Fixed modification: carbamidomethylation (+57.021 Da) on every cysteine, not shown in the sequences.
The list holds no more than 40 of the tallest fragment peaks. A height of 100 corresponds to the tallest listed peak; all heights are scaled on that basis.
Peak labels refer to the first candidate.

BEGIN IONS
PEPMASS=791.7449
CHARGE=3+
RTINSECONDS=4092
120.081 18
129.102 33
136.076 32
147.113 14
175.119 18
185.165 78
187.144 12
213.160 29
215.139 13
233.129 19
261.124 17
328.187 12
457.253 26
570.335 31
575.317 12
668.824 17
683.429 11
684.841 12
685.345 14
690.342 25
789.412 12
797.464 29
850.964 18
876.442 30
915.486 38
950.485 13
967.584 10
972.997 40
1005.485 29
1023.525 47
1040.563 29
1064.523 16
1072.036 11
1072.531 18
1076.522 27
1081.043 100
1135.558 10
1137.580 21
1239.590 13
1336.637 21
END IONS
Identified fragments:
- Y immonium, 136.08
- y1, 175.12
- a2, 185.17
- b2, 213.16
- b3, 328.19
- y5, 457.25
- y6, 570.34
- y8, 797.46
- y17²⁺, 850.96
- y18²⁺, 915.49
- b18-NH3²⁺, 950.49
- y19²⁺, 973.00
- y20²⁺, 1023.53
- y21-H2O²⁺, 1072.04
- y21-NH3²⁺, 1072.53
- y21²⁺, 1081.04
- y22²⁺, 1137.58
Proposed peptide: VLDTN(deam)EQGRTAGYGINILGAGPR
Estimated confidence: firm, 99%
Formula: C101H165N31O35; Precursor mass error: +1.9 ppm; Backbone bonds with an ion: 10 of 22; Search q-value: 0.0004; From protein: Complement component C9 (A0A8C4F532); Protein positions: 203-225; Species: Dicentrarchus labrax; Observed mass: 2372.213 Da; Residues whose order the peaks leave open: Q7-I15, N16-I17, G19-P22

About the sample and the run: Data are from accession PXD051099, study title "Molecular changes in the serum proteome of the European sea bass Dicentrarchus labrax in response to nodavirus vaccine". Source species: Dicentrarchus labrax. Conditions of this sample: material: blood serum. Protein cleavage by trypsin. Measured on Orbitrap Exploris 480.